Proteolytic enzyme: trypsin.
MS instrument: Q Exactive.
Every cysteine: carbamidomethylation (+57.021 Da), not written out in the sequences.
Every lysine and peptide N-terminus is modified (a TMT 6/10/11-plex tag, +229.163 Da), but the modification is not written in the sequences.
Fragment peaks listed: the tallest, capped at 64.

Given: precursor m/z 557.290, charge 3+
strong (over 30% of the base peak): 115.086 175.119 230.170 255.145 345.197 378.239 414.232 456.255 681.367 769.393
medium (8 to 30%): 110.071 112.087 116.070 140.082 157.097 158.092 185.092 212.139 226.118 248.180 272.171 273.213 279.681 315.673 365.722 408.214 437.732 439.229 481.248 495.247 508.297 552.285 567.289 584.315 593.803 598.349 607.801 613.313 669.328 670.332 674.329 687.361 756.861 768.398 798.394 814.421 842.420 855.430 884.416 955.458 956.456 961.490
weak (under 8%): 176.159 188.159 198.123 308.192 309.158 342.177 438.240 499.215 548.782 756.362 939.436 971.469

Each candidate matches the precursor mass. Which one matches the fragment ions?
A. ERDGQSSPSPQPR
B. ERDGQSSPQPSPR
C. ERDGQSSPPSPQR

ERDGQSSPQPSPR, labeled B.

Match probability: 0.90
Ion assignments: 175.12 -> y1, 272.17 -> y2, 456.26 -> y4, 584.32 -> y5, 681.37 -> y6, 768.40 -> y7, 855.43 -> y8, 315.67 -> b3^2+, 687.36 -> b4, 408.21 -> b5^2+, 495.25 -> b7^2+, 607.80 -> b9^2+, 158.09 -> y1-17, 255.15 -> y2-17, 342.18 -> y3-17, 438.24 -> y4-18, 439.23 -> y4-17, 567.29 -> y5-17, 613.31 -> b3-17, 670.33 -> b4-17, 798.39 -> b5-17, 971.47 -> b7-18, 112.09 -> immonium R-17, 230.17 -> tag ion